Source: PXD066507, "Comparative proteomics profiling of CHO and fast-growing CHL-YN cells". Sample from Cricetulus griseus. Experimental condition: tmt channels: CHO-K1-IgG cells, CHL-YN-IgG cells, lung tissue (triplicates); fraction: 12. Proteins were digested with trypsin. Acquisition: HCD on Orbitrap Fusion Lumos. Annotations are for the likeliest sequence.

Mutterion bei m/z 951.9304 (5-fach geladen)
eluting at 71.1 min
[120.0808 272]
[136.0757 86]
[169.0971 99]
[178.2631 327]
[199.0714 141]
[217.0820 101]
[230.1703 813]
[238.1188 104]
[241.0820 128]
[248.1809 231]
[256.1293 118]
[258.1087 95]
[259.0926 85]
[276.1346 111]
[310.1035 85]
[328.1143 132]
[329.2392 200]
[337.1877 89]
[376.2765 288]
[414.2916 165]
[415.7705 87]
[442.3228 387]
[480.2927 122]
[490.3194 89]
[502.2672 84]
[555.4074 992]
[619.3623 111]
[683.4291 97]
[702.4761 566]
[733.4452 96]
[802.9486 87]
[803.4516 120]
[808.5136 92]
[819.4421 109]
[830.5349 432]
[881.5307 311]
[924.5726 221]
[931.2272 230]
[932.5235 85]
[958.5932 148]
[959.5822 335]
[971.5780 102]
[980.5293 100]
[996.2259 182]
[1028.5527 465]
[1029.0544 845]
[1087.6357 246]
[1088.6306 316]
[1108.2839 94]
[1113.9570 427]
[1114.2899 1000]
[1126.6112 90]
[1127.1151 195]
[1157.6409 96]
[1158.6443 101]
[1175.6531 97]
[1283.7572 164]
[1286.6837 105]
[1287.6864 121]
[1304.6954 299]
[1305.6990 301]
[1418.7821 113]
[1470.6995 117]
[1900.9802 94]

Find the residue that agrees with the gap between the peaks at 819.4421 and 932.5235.
The separation is 113.0814, consistent with leucine or isoleucine (L/I) at residue mass 113.0841.

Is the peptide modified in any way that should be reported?
Yep: a TMT 6/10/11-plex tag on the N-terminus, a TMT 6/10/11-plex tag on K17, a TMT 6/10/11-plex tag on K27 and a TMT 6/10/11-plex tag on K35.

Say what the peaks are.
{"y1 +K[TMT6plex]": 376.2765, "y2 +N": 490.3194, "y3 +E": 619.3623, "y5 +AE": 819.4421, "y6 +L": 932.5235, "y10++": 802.9486, "y15++": 1028.5527, "y17++ +PV": 1126.6112, "b1 +[TMT6plex]-V": 329.2392, "b2 +L": 442.3228, "b3 +I": 555.4074, "b4 +F": 702.4761, "b5 +Q": 830.5349, "b6 +E": 959.5822, "b7 +E": 1088.6306, "b8 +S": 1175.6531, "b9 +E": 1304.6954, "b8-H2O": 1157.6409, "b9-H2O": 1286.6837, "int. PA": 169.0971, "int. ES-H2O": 199.0714, "int. ES": 217.0820, "int. PAS-H2O": 238.1188, "int. EE-H2O": 241.0820, "int. PAS": 256.1293, "int. QE": 258.1087, "int. EE": 259.0926, "int. FQ": 276.1346, "int. PASVF": 502.2672, "int. VK[TMT6plex]EP": 683.4291, "int. FVK[TMT6plex]E": 733.4452, "Imm-F": 120.0808, "intact tag": 230.1703, "y10++ isotope": 803.4516, "y15++ isotope": 1029.0544, "y17++ isotope": 1127.1151, "b8-H2O isotope": 1158.6443, "b9-H2O isotope": 1287.6864, "b9 isotope": 1305.6990}

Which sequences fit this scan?
- [TMT6plex]-VLIFQEESEIPASVFVK[TMT6plex]EPVPGPAEGK[TMT6plex]EELAEENK[TMT6plex], 99%

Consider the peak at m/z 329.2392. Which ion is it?
At m/z 329.2392 the ion is b1, which denotes the first residue (V), charge 1+.

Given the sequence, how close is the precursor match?
Theory gives m/z 951.9289; the error is then +1.6 ppm.

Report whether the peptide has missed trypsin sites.
2, on the C-terminal side of K17 and K27.

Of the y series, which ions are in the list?
y1, y2, y3, y5, y6, y10, y15 and y17.